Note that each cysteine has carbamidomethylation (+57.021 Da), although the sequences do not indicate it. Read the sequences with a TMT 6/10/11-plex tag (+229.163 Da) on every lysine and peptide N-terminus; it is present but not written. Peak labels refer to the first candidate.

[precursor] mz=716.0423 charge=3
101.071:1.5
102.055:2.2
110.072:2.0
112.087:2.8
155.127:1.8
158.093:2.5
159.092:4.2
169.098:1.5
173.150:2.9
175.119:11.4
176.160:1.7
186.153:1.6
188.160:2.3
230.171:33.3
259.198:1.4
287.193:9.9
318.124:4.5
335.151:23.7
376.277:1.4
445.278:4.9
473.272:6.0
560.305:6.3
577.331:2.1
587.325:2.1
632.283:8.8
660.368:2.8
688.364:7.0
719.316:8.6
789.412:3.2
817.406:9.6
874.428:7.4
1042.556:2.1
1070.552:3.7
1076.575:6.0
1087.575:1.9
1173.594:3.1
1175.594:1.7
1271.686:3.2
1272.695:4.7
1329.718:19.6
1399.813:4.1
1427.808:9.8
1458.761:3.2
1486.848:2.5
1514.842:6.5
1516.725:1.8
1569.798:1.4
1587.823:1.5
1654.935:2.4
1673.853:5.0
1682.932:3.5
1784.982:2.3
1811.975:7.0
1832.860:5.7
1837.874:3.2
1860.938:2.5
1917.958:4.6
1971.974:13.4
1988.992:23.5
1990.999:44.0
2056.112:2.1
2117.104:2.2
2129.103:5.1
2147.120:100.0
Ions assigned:
175.12 → y1 +R
335.15 → y2 +C
632.28 → y5 +PAE
719.32 → y6 +S
1076.58 → y7 +K
1272.70 → y9 +PV
1329.72 → y10 +G
1458.76 → y11 +E
1673.85 → y13 +SQ
287.19 → b1 +G
473.27 → b2 +W
560.31 → b3 +S
688.36 → b4 +Q
817.41 → b5 +E
874.43 → b6 +G
1070.55 → b8 +PV
1427.81 → b9 +K
1514.84 → b10 +S
1682.93 → b12 +PA
1811.98 → b13 +E
158.09 → y1-NH3
318.12 → y2-NH3
1569.80 → y12-NH3
259.20 → a1
445.28 → a2
660.37 → a4
789.41 → a5
1042.56 → a8
1399.81 → a9
1486.85 → a10
1654.94 → a12
169.10 → internal-PA
101.07 → Q immonium
102.06 → E immonium
112.09 → R-NH3 immonium
159.09 → W immonium
230.17 → tag ion
Possible peptides:
1. GWSQEGPVKSPAECR: very high, 99%
Modified residues: only the fixed ones
Bonds covered: 12 of 14
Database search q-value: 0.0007
Protein: 182 kDa tankyrase-1-binding protein (TNKS1BP1, Q9C0C2)
Location: 219-233
Protein's organism: Homo sapiens
Observed mass: 2145.105 Da
Residues the ladder does not order: P7-V8, P11-A12

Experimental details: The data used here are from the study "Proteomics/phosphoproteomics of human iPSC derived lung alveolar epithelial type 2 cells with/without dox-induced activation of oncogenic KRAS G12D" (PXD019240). The origin of the sample is Homo sapiens. Protein cleavage by trypsin. Instrument of acquisition: Q Exactive HF-X. Where isotope peaks gave a fragment's charge, it was converted to its singly charged m/z.